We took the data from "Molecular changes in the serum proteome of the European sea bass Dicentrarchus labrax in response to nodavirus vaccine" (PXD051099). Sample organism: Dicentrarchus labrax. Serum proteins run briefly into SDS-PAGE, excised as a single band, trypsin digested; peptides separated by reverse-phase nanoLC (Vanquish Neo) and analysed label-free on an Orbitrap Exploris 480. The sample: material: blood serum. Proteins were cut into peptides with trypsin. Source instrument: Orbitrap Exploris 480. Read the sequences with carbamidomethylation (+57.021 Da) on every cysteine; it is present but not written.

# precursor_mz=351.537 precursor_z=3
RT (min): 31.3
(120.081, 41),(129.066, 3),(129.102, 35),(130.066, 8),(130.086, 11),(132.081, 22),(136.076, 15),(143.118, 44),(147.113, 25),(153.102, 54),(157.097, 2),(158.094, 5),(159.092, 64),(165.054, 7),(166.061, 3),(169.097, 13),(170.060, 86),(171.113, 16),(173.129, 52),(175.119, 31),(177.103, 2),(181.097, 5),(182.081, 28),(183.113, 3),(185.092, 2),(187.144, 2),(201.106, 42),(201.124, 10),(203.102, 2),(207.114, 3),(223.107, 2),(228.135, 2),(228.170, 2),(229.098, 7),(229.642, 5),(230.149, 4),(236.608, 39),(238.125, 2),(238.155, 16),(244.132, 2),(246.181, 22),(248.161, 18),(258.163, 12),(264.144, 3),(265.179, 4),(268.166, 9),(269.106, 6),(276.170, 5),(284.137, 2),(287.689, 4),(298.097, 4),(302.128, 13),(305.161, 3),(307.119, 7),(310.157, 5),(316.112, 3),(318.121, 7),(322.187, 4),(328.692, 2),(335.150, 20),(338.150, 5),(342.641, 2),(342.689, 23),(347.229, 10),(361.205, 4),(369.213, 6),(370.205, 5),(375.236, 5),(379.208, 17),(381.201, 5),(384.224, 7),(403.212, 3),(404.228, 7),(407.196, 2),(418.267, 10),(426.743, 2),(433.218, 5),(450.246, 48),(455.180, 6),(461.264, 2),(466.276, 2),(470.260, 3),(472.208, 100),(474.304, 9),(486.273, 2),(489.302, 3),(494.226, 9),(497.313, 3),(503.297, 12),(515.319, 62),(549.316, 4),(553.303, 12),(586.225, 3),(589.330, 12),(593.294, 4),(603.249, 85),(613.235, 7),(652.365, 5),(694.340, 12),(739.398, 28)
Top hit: ISLSYKDVK
Match confidence: good, 90%
PTMs: none
Intensity explained: 16%
From protein: Vitellogenin domain-containing protein (pum2, A0A8C4GTF6)
Protein positions: 1486-1494
Taxon: Dicentrarchus labrax
Residues the ladder does not order: none
Ions assigned:
m/z 173.129: a2
m/z 129.102: y1-H2O
m/z 739.398: y6
m/z 147.113: y1
m/z 246.181: y2
m/z 136.076: Imm-Y
m/z 130.086: y1-NH3
m/z 201.124: b2
m/z 652.365: y5
m/z 370.205: y6++
m/z 361.205: y3
m/z 489.302: y4
m/z 183.113: b2-H2O
m/z 470.260: y8++
m/z 228.170: y2-H2O
m/z 426.743: y7++